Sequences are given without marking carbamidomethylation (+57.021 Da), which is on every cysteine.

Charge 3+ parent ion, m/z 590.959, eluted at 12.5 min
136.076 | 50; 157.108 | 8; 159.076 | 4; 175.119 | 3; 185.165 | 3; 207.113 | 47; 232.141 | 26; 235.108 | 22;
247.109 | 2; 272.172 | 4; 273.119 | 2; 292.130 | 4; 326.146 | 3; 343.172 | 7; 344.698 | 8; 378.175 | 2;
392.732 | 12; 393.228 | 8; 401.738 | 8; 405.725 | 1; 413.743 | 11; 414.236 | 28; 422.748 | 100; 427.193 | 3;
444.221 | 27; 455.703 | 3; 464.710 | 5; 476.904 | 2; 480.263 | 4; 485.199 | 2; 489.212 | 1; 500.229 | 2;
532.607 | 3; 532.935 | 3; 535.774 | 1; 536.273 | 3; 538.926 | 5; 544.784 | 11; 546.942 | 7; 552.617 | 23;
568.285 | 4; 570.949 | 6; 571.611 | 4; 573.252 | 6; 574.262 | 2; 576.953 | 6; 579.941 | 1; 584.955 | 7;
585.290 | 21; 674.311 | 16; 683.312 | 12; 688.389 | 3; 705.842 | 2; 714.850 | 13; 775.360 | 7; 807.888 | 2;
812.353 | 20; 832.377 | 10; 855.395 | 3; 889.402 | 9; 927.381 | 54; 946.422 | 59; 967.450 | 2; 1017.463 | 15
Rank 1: DARPAGDEDPYRRPR
Certainty: 0.99
Not ruled out: none in contention
Modifications: none; Theoretical neutral mass: 1769.8557 Da; Source protein: Ribosome-binding factor A (rbfA, Q0RDS6); Organism: Frankia alni; Measured neutral mass: 1769.855 Da
Fragment annotation: 136.08: imm. Y, 157.11: y(1)-18, 159.08: a(2), 175.12: y(1), 272.17: y(2), 326.15: b(3)-17, 343.17: b(3), 414.24: y(6)-17^2, 422.75: y(6)^2, 476.90: y(12)^3, 480.26: y(7)^2, 535.77: y(8)-18^2, 536.27: y(8)-17^2, 544.78: y(8)^2, 552.62: y(14)^3, 568.29: b(6), 584.96: p-18^3, 585.29: p-17^3, 683.31: b(7), 705.84: y(12)-18^2, 714.85: y(12)^2, 812.35: b(8), 927.38: b(9)
Another precursor seems to contribute: YAGGGTTEPDGR (2+, m/z 590.77): 232.14: y(2), 235.11: b(2), 292.13: b(3), 444.22: y(4), 674.31: y(6), 775.36: y(7), 832.38: y(8), 889.40: y(9), 946.42: y(10), 1017.46: y(11)

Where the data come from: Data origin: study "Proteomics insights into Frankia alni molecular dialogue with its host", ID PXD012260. Taxon: Frankia alni ACN14a. Recorded for this sample: strain: ACN14a. The protein sample was treated with trypsin for digestion. Mass spectrometer used: Q Exactive.